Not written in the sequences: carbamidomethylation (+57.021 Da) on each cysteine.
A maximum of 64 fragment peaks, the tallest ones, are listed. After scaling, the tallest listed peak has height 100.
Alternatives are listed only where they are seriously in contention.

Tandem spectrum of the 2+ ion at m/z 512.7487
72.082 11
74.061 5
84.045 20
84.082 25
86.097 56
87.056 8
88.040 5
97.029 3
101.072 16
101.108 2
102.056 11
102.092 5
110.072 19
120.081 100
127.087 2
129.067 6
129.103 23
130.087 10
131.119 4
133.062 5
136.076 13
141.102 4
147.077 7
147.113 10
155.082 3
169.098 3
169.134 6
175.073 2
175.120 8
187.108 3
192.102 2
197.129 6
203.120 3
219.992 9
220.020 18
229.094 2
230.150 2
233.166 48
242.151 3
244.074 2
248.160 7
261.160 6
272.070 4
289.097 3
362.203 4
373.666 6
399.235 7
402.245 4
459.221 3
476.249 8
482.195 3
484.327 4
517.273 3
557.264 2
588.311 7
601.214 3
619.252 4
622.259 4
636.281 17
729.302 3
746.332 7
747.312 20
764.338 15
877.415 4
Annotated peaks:
mz,ion
147.113,y1
248.160,y2
362.203,y3
476.249,y4
636.281,y5
764.338,y6
877.415,y7
261.160,b2
129.103,y1-18
130.087,y1-17
230.150,y2-18
459.221,y4-17
619.252,y5-17
746.332,y6-18
747.312,y6-17
373.666,y6-18^2+
233.166,a2
229.094,int NN
242.151,int LQ
289.097,int QC
74.061,immonium T
84.045,immonium Q-17
84.082,immonium K-17
86.097,immonium L/I
87.056,immonium N
101.072,immonium Q
101.108,immonium K
120.081,immonium F
Assignment: FLQCNNTK
Confidence: 99%
Molecular formula: C43H69N13O14S; Theoretical neutral mass: 1023.4808 Da; Precursor error: +2.0 ppm; Cleavages seen: 7 of 7; Taxon: Plasmodium falciparum; Measured neutral mass: 1023.483 Da

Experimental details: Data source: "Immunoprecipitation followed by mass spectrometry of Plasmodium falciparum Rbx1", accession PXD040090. organism=Plasmodium falciparum 3D7. Parasite lysates (NP-40) immunoprecipitated with Myc-Trap beads; eluates stacked on SDS-PAGE, in-gel trypsin digestion; LC-MS/MS on Q Exactive HF with HCD fragmentation. Sample details: treatment: Myc-Trap immunoprecipitation; extract: anti-Myc immunoprecipitate eluate. The peptides result from digestion with trypsin. Spectra were recorded on Q Exactive HF using HCD fragmentation.